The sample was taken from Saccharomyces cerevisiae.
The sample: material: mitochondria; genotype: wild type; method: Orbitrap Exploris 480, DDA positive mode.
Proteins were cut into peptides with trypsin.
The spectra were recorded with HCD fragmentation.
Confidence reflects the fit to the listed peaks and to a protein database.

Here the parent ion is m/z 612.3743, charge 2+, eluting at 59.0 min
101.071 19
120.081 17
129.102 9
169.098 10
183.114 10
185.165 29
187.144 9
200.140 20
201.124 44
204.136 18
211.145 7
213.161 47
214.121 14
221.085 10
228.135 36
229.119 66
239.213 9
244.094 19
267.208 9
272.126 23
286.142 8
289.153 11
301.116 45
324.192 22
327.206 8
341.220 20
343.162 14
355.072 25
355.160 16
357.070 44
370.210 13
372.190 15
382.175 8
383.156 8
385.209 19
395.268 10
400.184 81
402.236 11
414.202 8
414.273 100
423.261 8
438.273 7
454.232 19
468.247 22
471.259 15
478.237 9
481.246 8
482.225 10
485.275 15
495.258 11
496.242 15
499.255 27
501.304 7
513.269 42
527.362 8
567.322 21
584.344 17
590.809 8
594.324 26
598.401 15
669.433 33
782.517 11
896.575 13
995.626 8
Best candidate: VEVNLAAIPLGK [99%]
Modified residues: none
Chemical formula: C56H98N14O16
Monoisotopic mass: 1222.7285 Da
Mass error: +4.5 ppm
Share of listed intensity explained: 28%
Bond coverage: 7 of 11
From protein: Cytochrome b-c1 complex subunit Rieske, mitochondrial (RIP1, P08067)
Species: Saccharomyces cerevisiae
Residues whose order the peaks leave open: V1-E2, V3-N4, P9-L10, G11-K12
Peak assignments:
| m/z | ion |
|---|---|
| 129.10 | y1-H2O |
| 201.12 | a2 |
| 204.14 | y2 |
| 229.12 | b2 |
| 327.21 | VNL internal |
| 343.16 | EVN internal |
| 370.21 | NLAA internal |
| 395.27 | AIPL internal |
| 414.27 | y4 |
| 527.36 | y5 |
| 598.40 | y6 |
| 669.43 | y7 |
| 782.52 | y8 |
| 995.63 | y10 |